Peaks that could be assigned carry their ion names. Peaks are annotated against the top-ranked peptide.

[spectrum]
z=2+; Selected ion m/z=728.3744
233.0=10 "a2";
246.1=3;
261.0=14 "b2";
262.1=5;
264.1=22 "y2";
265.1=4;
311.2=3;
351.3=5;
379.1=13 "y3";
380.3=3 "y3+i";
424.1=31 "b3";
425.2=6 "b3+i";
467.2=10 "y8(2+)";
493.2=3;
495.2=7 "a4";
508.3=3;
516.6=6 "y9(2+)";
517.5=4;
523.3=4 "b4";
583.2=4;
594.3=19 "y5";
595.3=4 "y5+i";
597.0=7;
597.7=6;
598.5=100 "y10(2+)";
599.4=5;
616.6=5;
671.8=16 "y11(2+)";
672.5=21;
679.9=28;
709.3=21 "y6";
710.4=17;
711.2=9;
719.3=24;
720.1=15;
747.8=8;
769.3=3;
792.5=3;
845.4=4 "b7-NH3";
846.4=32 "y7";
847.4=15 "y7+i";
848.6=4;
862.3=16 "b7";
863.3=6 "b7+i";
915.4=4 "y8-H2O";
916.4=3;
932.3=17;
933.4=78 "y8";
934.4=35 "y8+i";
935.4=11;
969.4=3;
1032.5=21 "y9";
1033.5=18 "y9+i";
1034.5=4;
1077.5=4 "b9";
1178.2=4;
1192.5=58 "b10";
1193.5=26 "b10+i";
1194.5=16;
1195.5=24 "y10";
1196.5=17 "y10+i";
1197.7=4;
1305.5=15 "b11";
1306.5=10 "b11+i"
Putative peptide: IFYVSHDSQDLK(+4.03)
Confidence: 99%
Other contenders: nothing close
PTMs: a SILAC label on K12
Calculated mass: 1454.7344 Da
Precursor mass error: -0.1 ppm
Explained intensity: 73%
Bonds covered: 10 of 11
Source protein: Carboxyl-terminal PDZ ligand of neuronal nitric oxide synthase protein (NOS1AP, O75052)
Position in protein: 116-127
Organism: Homo sapiens
Residues whose order the peaks leave open: S8-Q9

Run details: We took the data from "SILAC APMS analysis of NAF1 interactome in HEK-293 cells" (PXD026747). Origin (species): Homo sapiens. Sample conditions: strain: Flp-In T-REx 293; material: cells; time: 3 h induction. Peptides were produced with trypsin as the protease. Note that the instrument was LTQ Orbitrap Elite. Low-resolution MS/MS; allow 0.5 m/z on fragment masses.